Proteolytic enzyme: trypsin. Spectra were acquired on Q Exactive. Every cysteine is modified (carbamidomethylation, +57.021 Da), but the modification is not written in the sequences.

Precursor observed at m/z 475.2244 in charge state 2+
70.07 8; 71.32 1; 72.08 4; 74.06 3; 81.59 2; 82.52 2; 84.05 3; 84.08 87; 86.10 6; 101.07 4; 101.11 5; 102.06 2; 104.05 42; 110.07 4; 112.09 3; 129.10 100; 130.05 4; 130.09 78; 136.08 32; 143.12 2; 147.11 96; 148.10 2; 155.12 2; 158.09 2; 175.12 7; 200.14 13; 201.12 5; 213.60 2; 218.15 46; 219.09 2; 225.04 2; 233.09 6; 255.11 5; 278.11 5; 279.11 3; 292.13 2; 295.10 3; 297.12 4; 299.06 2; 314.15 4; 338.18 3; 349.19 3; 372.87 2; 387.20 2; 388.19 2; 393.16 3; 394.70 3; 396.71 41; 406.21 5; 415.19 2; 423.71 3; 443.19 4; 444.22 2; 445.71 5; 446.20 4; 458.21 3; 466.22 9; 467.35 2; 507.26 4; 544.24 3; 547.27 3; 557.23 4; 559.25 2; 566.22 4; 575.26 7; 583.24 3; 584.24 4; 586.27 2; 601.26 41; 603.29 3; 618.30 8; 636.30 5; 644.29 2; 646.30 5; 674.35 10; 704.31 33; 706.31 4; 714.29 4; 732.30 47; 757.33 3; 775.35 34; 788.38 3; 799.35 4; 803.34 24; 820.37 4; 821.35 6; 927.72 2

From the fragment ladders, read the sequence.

Precursor at m/z 475.2244 and 2+, hence neutral mass 948.434 Da.

The y series is read from the C-terminus and starts from water plus a proton (19.018):
y1 147.11: +128.09 = K
y2 218.15: +71.04 = A
y3 349.19: +131.04 = M
y4 406.21: +57.02 = G
y5 507.26: +101.05 = T
y6 636.30: +129.04 = E
What is left from the last y ion to MH+: 313.14 = an unassigned stretch

b series from the N-terminal end, starting value H+ (1.007):
b? 314.15: +313.14 = an unassigned stretch
b? 443.19: +129.04 = E
b? 544.24: +101.05 = T
b? 601.26: +57.02 = G
b? 732.30: +131.04 = M
b? 803.34: +71.04 = A
End of the b ladder to MH+ - H2O: 128.09 = K

Sequence with mass gaps: [gap 313.14]ETGMAK.

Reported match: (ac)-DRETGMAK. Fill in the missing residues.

The gap of 313.14 is (ac)-DR, calculated 313.139.
Whole peptide: calculated 948.433 Da, measured 948.434.

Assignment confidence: 90%
What each peak is:
- 147.11: y1 +K
- 218.15: y2 +A
- 349.19: y3 +M
- 406.21: y4 +G
- 507.26: y5 +T
- 636.30: y6 +E
- 396.71: y7++ +R
- 314.15: b2 +(ac)-DR
- 443.19: b3 +E
- 544.24: b4 +T
- 601.26: b5 +G
- 732.30: b6 +M
- 803.34: b7 +A
- 129.10: y1-H2O
- 130.09: y1-NH3
- 200.14: y2-H2O
- 201.12: y2-NH3
- 618.30: y6-H2O
- 388.19: y7-NH3++
- 297.12: b2-NH3
- 583.24: b5-H2O
- 584.24: b5-NH3
- 292.13: b5-H2O++
- 714.29: b6-H2O
- 393.16: b7-H2O++
- 130.05: a1
- 415.19: a3
- 704.31: a6
- 775.35: a7
- 466.22: prec-H2O++
- 387.20: int RET
- 444.22: int RETG
- 74.06: immonium T
- 84.05: immonium E-H2O
- 84.08: immonium K-NH3
- 101.11: immonium K
- 102.06: immonium E
- 104.05: immonium M
- 112.09: immonium R-NH3